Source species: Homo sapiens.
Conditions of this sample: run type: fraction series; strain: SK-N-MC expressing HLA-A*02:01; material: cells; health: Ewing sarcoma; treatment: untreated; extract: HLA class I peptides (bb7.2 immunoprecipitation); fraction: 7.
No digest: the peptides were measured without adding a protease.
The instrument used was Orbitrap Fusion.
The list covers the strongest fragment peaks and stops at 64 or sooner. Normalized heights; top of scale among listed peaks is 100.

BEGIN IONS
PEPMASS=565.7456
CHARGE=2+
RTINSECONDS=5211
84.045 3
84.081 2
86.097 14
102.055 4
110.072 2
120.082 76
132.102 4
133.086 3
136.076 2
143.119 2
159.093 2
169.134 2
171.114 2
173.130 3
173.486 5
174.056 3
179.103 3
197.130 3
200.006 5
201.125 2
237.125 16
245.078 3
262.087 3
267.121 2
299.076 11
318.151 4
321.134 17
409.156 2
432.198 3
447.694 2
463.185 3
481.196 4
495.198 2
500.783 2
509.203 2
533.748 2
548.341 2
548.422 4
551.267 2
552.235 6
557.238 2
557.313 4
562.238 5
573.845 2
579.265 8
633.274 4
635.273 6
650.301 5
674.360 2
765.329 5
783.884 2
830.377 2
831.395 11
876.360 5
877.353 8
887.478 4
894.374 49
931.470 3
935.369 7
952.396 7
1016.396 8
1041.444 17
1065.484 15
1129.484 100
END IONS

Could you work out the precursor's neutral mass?
It comes to 1129.477 Da, via (m/z − 1.00728) × 2.

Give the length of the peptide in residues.
10 residues in total.

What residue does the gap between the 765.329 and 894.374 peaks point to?
A gap of 129.045 fits glutamate (E), residue mass 129.043.

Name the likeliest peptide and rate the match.
GLM(ox)NFADEFA, probability 99%

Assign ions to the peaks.
- 237.125: y(2)
- 481.196: y(4)
- 552.235: y(5)
- 171.114: b(2)
- 318.151: b(3)
- 432.198: b(4)
- 579.265: b(5)
- 650.301: b(6)
- 765.329: b(7)
- 894.374: b(8)
- 1041.444: b(9)
- 463.185: y(4)-H2O
- 562.238: b(5)-NH3
- 633.274: b(6)-NH3
- 830.377: b(8)-CH4SO
- 876.360: b(8)-H2O
- 877.353: b(8)-NH3
- 143.119: a(2)
- 551.267: a(5)
- 533.748: precursor-CH4SO^2+
- 557.238: precursor-NH3^2+
- 245.078: int DE
- 262.087: int M(ox)N
- 409.156: int M(ox)NF
- 84.045: imm. E-H2O
- 86.097: imm. L/I
- 102.055: imm. E
- 120.082: imm. F

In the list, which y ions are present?
y2, y4 and y5.